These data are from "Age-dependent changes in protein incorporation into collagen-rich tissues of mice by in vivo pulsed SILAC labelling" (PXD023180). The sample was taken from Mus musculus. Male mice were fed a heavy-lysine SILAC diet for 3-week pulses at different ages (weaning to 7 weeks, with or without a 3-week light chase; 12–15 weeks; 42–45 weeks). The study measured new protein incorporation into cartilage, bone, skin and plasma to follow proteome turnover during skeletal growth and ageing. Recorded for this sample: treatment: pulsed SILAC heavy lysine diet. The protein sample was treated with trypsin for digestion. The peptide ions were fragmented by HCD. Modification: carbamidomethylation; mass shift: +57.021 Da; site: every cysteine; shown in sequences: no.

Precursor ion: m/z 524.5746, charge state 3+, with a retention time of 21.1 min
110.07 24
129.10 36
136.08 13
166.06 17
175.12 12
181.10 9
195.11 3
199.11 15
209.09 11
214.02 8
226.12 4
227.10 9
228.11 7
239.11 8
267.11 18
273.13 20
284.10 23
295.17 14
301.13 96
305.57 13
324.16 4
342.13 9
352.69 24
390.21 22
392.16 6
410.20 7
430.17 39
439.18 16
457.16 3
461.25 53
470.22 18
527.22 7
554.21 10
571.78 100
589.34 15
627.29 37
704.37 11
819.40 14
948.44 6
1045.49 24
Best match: YHEPPEDDKASQR
Chance of being right: 99%
Theoretical neutral mass: 1570.7012 Da
Explained intensity: 84%
Bonds covered: 11 of 12
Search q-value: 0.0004
Source protein: Calsequestrin-1 (Casq1, O09165)
Position in protein: 71-83
Order not fixed by the main ion series: S11-Q12
Peak annotations:
110.07  imm(H)
136.08  imm(Y)
175.12  y1
195.11  internal PP
199.11  internal EP-CO
209.09  internal EP-H2O
227.10  internal EP
239.11  internal HE-CO
267.11  internal HE
273.13  a2
295.17  y5(2+)
301.13  b2
324.16  internal EPP
342.13  internal PED
352.69  y6(2+)
390.21  y3
410.20  y7(2+)
430.17  b3
439.18  internal PPED
457.16  internal PEDD
461.25  y4
470.22  y12(3+)
527.22  b4
554.21  internal PPEDD
571.78  y10(2+)
589.34  y5
627.29  y11-H2O(2+)
704.37  y6
819.40  y7
948.44  y8
1045.49  y9